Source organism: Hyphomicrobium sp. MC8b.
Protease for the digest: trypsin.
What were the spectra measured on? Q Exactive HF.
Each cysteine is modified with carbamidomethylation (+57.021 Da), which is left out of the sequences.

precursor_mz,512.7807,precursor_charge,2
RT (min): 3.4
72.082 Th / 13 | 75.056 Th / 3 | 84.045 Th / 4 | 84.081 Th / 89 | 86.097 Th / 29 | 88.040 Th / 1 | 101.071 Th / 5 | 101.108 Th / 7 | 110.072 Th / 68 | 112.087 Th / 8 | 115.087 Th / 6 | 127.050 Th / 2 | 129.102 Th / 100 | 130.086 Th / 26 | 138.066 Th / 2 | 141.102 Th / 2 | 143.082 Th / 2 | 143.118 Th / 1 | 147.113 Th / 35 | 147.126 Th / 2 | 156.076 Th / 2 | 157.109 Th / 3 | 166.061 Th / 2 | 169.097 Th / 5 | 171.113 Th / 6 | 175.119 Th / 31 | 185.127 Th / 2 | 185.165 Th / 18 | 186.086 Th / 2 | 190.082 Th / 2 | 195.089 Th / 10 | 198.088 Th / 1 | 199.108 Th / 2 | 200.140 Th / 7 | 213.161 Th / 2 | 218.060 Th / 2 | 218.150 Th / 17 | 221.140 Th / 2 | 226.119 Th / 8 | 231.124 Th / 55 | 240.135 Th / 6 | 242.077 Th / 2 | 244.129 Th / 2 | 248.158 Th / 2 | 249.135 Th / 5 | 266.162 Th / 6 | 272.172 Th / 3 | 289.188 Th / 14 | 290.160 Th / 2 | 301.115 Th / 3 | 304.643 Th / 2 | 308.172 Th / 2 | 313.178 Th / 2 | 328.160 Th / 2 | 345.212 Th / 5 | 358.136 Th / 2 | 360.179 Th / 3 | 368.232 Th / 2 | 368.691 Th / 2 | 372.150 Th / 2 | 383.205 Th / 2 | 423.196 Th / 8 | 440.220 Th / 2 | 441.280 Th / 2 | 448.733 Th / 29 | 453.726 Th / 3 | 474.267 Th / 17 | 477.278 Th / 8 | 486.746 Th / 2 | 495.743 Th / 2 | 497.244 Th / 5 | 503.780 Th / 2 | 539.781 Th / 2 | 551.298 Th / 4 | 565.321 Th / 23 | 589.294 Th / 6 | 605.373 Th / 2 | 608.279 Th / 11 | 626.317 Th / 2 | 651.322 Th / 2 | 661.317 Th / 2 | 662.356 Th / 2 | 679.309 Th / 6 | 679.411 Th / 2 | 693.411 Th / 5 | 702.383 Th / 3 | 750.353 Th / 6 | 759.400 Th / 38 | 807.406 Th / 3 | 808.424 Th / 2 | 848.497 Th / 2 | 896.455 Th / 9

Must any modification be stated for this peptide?
Nope.

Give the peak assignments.
84.05 -> imm(Q-17), 84.08 -> imm(K-17), 86.10 -> imm(L/I), 88.04 -> imm(D), 101.07 -> imm(Q), 101.11 -> a1, 110.07 -> imm(H), 129.10 -> y1-18, 130.09 -> y1-17, 147.11 -> y1, 200.14 -> y2-18, 218.15 -> y2, 249.14 -> b2-17, 266.16 -> b2, 289.19 -> y3, 301.12 -> internal DGQ, 308.17 -> internal HGL, 328.16 -> internal GQAA, 360.18 -> b7-17(2+), 368.69 -> b7(2+), 372.15 -> internal DGQA, 423.20 -> internal HGLD, 440.22 -> y9-17(2+), 448.73 -> y9(2+), 474.27 -> y5, 503.78 -> prec-18(2+), 551.30 -> b5, 589.29 -> y6, 702.38 -> y7, 759.40 -> y8, 807.41 -> b8, 896.46 -> y9

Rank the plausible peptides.
#1 KHGLDGQAAK (prob. 99%)